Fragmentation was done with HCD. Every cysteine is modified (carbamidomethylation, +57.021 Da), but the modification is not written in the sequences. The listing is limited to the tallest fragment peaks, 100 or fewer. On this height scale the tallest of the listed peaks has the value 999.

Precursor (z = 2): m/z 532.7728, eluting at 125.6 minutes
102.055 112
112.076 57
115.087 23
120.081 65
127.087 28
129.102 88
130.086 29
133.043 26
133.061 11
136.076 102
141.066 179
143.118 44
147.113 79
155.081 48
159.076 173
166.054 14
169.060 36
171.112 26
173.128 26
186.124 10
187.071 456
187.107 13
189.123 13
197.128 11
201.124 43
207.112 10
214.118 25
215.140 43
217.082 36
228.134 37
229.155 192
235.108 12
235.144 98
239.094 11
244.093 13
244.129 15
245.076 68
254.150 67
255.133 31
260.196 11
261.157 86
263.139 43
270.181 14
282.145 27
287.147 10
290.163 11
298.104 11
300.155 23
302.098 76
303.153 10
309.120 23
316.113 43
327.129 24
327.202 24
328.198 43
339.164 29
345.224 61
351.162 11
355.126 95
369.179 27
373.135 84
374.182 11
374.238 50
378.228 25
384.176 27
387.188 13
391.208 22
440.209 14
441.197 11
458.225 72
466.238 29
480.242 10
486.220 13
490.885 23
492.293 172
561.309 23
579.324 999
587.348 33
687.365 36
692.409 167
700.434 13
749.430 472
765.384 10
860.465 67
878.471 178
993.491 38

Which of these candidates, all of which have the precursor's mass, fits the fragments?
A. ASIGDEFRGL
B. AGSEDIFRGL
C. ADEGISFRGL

C fits best.

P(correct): 0.99
Assigned peaks: 102.06 = imm. E, 120.08 = imm. F, 159.08 = a2, 169.06 = b2-H2O, 171.11 = y2-H2O, 173.13 = internal IS-CO, 187.07 = b2, 189.12 = y2, 201.12 = internal IS, 207.11 = internal SF-CO, 217.08 = internal DE-CO, 235.11 = internal SF, 245.08 = internal DE, 282.15 = internal EGI-H2O, 290.16 = y5^2, 298.10 = b3-H2O, 300.16 = internal EGI, 302.10 = internal DEG, 316.11 = b3, 328.20 = y3-NH3, 345.22 = y3, 355.13 = b4-H2O, 373.14 = b4, 387.19 = internal EGIS, 391.21 = internal SFR, 458.23 = a5, 486.22 = b5, 492.29 = y4, 561.31 = y5-H2O, 579.32 = y5, 692.41 = y6, 749.43 = y7, 860.47 = y8-H2O, 878.47 = y8, 993.49 = y9